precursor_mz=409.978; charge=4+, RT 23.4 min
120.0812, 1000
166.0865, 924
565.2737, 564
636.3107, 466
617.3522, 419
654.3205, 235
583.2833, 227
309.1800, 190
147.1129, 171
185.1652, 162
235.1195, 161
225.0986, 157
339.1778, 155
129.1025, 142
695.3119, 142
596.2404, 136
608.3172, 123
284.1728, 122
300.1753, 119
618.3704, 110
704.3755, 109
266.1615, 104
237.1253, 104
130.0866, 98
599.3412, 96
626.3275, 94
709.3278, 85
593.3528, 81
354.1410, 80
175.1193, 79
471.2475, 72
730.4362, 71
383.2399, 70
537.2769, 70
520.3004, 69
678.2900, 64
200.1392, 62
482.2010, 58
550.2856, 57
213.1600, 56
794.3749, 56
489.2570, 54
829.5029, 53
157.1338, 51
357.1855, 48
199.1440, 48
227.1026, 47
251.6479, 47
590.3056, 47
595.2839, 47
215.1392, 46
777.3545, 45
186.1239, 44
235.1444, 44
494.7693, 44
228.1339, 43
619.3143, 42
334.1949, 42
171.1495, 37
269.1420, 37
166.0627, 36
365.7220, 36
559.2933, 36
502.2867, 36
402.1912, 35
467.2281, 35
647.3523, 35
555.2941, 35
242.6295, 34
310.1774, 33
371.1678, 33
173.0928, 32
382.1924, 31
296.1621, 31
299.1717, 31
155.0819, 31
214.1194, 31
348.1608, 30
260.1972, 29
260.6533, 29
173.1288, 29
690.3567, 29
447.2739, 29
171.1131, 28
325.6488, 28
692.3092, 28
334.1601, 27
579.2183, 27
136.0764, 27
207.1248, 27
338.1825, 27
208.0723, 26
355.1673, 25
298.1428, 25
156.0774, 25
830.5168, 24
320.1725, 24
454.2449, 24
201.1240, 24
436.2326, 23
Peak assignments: [(129.1025, "y1-H2O"), (130.0866, "y1-NH3"), (147.1129, "y1"), (173.1288, "a2"), (201.1240, "b2"), (260.6533, "y4++"), (266.1615, "y2-H2O"), (284.1728, "y2"), (298.1428, "b5++"), (309.1800, "y5++"), (320.1725, "b3-H2O"), (338.1825, "b3"), (355.1673, "b6++"), (365.7220, "y6++"), (383.2399, "y3"), (467.2281, "b4"), (502.2867, "y4-H2O"), (520.3004, "y4"), (595.2839, "b5"), (617.3522, "y5"), (619.3143, "b11-NH3++"), (709.3278, "b6"), (730.4362, "y6"), (829.5029, "y7")]
Match: ISHEQNVVLPHVHK
Confidence in the match: near certain, 99%
Modified residues: none | Chemical formula: C73H117N23O20 | Backbone bonds with an ion: 12 of 13 | Taxon: Paracoccus denitrificans | Order taken from the database: I1-S2

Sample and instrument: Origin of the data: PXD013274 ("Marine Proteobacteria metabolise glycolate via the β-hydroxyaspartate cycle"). The biological material was derived from Paracoccus denitrificans PD1222. Sample conditions: strain: PD1222; material: cells; time: mid-exponential phase; extract: SDS lysate, tryptic peptides (SP3). Protease: trypsin. Instrument for these spectra: Q Exactive.